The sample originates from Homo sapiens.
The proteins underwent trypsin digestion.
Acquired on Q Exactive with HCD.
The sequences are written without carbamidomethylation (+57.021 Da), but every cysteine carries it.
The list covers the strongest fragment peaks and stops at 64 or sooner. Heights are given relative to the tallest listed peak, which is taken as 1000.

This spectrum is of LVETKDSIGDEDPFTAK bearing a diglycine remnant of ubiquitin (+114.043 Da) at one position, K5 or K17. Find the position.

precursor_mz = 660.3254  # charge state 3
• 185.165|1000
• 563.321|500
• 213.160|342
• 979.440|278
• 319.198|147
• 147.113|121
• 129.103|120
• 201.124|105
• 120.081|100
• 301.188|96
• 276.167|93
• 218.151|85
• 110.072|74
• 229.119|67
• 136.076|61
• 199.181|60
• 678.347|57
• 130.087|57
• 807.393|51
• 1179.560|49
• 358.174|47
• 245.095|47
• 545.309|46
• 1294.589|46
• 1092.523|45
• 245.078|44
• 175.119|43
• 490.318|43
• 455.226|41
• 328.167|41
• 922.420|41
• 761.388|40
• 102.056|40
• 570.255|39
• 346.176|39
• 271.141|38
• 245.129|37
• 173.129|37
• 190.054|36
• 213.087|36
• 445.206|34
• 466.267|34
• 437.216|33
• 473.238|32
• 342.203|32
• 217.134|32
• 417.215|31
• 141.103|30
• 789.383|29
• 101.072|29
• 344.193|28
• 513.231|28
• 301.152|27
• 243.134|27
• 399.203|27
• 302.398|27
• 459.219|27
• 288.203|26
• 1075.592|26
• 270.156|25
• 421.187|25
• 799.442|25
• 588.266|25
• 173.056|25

The site of modification is K5; the peptide is LVETK(+114.04)DSIGDEDPFTAK. Evidence: y3 at 319.198, y5 at 563.321 and y9 at 979.440. Fits K5. Does not fit K17.

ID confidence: confident, 99%
Peak labels: 102.056 immonium E, 120.081 immonium F, 129.103 y1-H2O, 130.087 y1-NH3, 147.113 y1, 173.056 int GD, 185.165 a2, 201.124 y2-NH3, 213.087 int DP, 213.160 b2, 217.134 int PF-CO, 218.151 y2, 229.119 int VE, 245.078 int DE, 245.129 int PF, 301.188 y3-H2O, 319.198 y3, 328.167 int PFT-H2O, 342.203 b3, 344.193 int TK(+114.04), 346.176 int PFT, 358.174 int K(+114.04)D, 417.215 int PFTA, 445.206 int K(+114.04)DS, 455.226 int ETK(+114.04)-H2O, 459.219 int TK(+114.04)D, 466.267 y4, 473.238 int ETK(+114.04), 545.309 y5-H2O, 563.321 y5, 588.266 int ETK(+114.04)D, 678.347 y6, 789.383 y7-H2O, 807.393 y7, 922.420 y8, 979.440 y9, 1092.523 y10, 1179.560 y11, 1294.589 y12